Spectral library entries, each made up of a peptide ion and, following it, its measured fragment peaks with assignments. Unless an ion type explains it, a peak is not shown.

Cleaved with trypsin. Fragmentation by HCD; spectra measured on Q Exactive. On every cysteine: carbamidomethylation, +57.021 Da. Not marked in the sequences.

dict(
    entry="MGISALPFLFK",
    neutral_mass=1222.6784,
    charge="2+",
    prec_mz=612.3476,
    peakList={86.097: (999, "immonium L/I"), 104.053: (270, "immonium M"), 120.081: (167, "immonium F"), 129.102: (96, "y1-H2O"), 130.086: (55, "y1-NH3"), 141.066: (11, "int. SA-H2O"), 143.118: (93, "int. GI-CO"), 147.113: (94, "y1"), 159.076: (21, "int. SA"), 161.074: (46, "a2"), 171.113: (40, "int. GI"), 173.128: (83, "int. IS-CO"), 183.113: (33, "int. IS-H2O"), 183.149: (10, "int. LP-CO"), 189.069: (253, "b2"), 201.123: (95, "int. IS"), 211.144: (19, "int. LP"), 217.133: (61, "int. PF-CO"), 233.164: (24, "int. FL-CO"), 240.134: (24, "int. GIS-H2O"), 245.128: (140, "int. PF"), 254.149: (33, "int. ISA-H2O"), 258.144: (39, "int. GIS"), 261.159: (22, "int. FL"), 272.160: (31, "int. ISA"), 274.158: (22, "a3"), 276.170: (13, "y2-H2O"), 294.181: (102, "y2"), 302.153: (68, "b3"), 329.182: (30, "int. GISA"), 358.212: (161, "int. LPF"), 369.212: (15, "int. SALP"), 371.174: (16, "b4-H2O"), 389.186: (13, "b4"), 407.265: (67, "y3"), 429.249: (20, "int. ALPF"), 432.228: (11, "a5"), 442.215: (12, "b5-H2O"), 460.222: (18, "b5"), 471.295: (12, "int. LPFL"), 505.281: (37, "int. PFLF"), 554.333: (21, "y4"), 651.385: (295, "y5"), 764.470: (65, "y6"), 835.506: (70, "y7"), 922.538: (208, "y8"), 1035.619: (12, "y9"), 1092.645: (52, "y10")}
)
Match probability: 0.99

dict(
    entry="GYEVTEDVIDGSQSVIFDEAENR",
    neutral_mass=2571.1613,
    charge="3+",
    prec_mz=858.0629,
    peakList={183.113: (66, "int. VT-H2O"), 185.165: (71, "int. VI-CO"), 187.107: (78, "int. SV"), 193.097: (629, "a2"), 198.087: (75, "int. SQ-H2O"), 201.123: (105, "int. VT"), 213.087: (39, "int. TE-H2O"), 213.159: (57, "int. VI"), 215.102: (50, "int. DV"), 216.097: (71, "int. SQ"), 221.092: (525, "b2"), 229.118: (89, "int. EV"), 231.097: (56, "int. TE"), 235.108: (56, "int. FD-CO"), 245.076: (72, "int. ED"), 263.102: (62, "int. FD"), 272.135: (77, "y2-NH3"), 286.140: (40, "int. IDG"), 289.161: (317, "y2"), 293.113: (66, "int. YE"), 312.155: (75, "int. EVT-H2O"), 322.139: (36, "a3"), 328.187: (37, "int. DVI"), 330.166: (37, "int. EVT"), 344.144: (53, "int. EDV"), 346.124: (192, "int. TED"), 350.134: (529, "b3"), 388.146: (42, "int. DGSQ"), 392.143: (35, "int. FDE"), 418.203: (133, "y3"), 421.208: (60, "a4"), 445.192: (139, "int. VTED"), 449.203: (145, "b4"), 489.241: (297, "y4"), 532.241: (35, "b5-H2O"), 550.251: (75, "b5"), 600.271: (69, "y5-H2O"), 618.284: (454, "y5"), 661.281: (51, "b6-H2O"), 733.310: (540, "y6"), 776.310: (50, "b7-H2O"), 794.318: (74, "b7"), 862.368: (37, "y7-H2O"), 863.357: (57, "y7-NH3"), 875.378: (69, "b8-H2O"), 880.379: (999, "y7"), 893.388: (99, "b8"), 976.444: (44, "y8-NH3"), 993.463: (929, "y8"), 1006.469: (40, "b9"), 1092.531: (172, "y9"), 1179.563: (211, "y10"), 1307.621: (35, "y11"), 1308.625: (36, "y11 M+1"), 1451.680: (53, "y13"), 1452.678: (58, "y13 M+1"), 1566.706: (59, "y14"), 1567.706: (98, "y14 M+1")}
)
Match probability: 0.99

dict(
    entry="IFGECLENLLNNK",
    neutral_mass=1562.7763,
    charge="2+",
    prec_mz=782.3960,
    peakList={120.081: (999, "immonium F"), 129.102: (576, "y1-H2O"), 130.086: (145, "y1-NH3"), 133.043: (128, "immonium C(cam)"), 147.113: (315, "y1"), 159.076: (76, "int. GE-CO"), 187.071: (140, "int. GE"), 200.139: (89, "int. NL-CO"), 205.097: (151, "int. FG"), 215.139: (144, "int. LE-CO"), 228.134: (170, "int. NL"), 229.092: (58, "int. NN"), 233.165: (997, "a2"), 243.134: (109, "int. LE"), 244.093: (84, "int. EN"), 244.128: (112, "y2-NH3"), 246.127: (94, "int. CL-CO"), 261.158: (461, "b2"), 274.122: (98, "int. CL"), 290.080: (82, "int. EC"), 318.181: (234, "b3"), 334.139: (182, "int. FGE"), 347.102: (216, "int. GEC"), 357.176: (176, "int. LEN"), 358.172: (134, "y3-NH3"), 375.198: (485, "y3"), 403.164: (110, "int. ECL"), 470.261: (116, "y8-H2O++"), 488.282: (391, "y4"), 494.170: (63, "int. FGEC"), 517.207: (65, "int. CLEN"), 601.367: (156, "y5"), 607.251: (56, "b5"), 715.410: (238, "y6"), 826.441: (61, "y7-H2O"), 844.451: (303, "y7"), 957.534: (194, "y8"), 1100.542: (65, "y9-NH3"), 1117.566: (211, "y9"), 1286.609: (98, "b11-NH3"), 1303.630: (477, "b11"), 1450.699: (63, "y12")}
)
Match probability: 0.99